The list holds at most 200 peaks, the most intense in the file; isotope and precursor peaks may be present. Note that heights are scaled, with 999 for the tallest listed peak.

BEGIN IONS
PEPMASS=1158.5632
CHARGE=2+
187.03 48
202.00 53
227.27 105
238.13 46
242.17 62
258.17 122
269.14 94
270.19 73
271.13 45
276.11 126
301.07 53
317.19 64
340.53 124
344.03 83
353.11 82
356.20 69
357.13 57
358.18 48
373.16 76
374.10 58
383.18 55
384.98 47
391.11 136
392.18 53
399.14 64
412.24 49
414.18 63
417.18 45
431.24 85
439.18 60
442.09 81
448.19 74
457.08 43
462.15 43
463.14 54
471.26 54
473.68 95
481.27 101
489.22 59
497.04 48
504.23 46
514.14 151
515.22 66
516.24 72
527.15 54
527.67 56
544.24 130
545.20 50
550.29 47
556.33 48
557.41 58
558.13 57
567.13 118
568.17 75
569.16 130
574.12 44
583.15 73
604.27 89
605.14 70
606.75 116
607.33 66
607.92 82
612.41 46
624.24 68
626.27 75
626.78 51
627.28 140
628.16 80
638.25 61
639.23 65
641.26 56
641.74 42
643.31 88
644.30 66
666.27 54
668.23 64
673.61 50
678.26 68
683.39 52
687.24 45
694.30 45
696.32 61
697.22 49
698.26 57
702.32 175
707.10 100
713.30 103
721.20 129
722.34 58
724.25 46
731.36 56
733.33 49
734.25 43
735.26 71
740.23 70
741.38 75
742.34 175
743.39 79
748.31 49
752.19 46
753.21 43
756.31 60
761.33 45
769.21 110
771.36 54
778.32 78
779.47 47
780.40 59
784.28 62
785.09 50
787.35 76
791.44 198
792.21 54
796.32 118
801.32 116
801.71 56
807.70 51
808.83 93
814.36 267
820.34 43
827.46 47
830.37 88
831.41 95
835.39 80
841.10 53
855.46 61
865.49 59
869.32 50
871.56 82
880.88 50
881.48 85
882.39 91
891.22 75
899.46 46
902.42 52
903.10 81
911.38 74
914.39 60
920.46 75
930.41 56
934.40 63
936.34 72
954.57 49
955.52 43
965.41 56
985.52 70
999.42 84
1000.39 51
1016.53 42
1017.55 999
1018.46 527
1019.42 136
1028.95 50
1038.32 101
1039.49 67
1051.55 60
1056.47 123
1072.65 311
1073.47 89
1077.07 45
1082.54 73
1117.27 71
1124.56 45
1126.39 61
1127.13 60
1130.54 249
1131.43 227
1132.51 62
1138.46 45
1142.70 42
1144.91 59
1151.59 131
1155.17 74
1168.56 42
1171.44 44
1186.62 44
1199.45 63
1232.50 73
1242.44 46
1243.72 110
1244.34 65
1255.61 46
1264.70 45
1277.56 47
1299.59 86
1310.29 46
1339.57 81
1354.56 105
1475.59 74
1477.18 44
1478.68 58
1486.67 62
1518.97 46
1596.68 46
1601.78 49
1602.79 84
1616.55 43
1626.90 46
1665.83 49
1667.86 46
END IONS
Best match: TSVNSDNLNQIIPEATDLDEK
ID confidence: probable, 90%
Runners-up: -
Modifications: none
Molecular formula: C96H158N26O40
Calculated mass: 2315.1129 Da
Precursor error: -0.4 ppm
Bonds covered: 12 of 20
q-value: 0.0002
Protein's organism: Trichodesmium erythraeum
Residues the ladder does not order: T1-S5, N7-L8, N9-Q10, T16-D17, E20-K21
Assignments: y2-H2O = 258.17, y2 = 276.11, y3-H2O = 373.16, y3 = 391.11, b5-H2O = 471.26, b5 = 489.22, y4 = 504.23, b6 = 604.27, y6-H2O = 702.32, y7 = 791.44, b8-NH3 = 814.36, b8 = 831.41, y8-H2O = 902.42, y8 = 920.46, y9-H2O = 999.42, y9 = 1017.55, y9 M+1 = 1018.46, b10-NH3 = 1056.47, y10 = 1130.54, b11-H2O = 1168.56, b11 = 1186.62, y11 = 1243.72, b12 = 1299.59, b15 = 1596.68

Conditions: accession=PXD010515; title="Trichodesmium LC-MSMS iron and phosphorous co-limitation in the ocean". Sample organism: Trichodesmium erythraeum IMS101. Sample conditions: strain: IMS101. Proteins were proteolysed with trypsin. Measurements were performed with Orbitrap Fusion as the instrument. The fragment scans are low resolution (about ±0.5 m/z).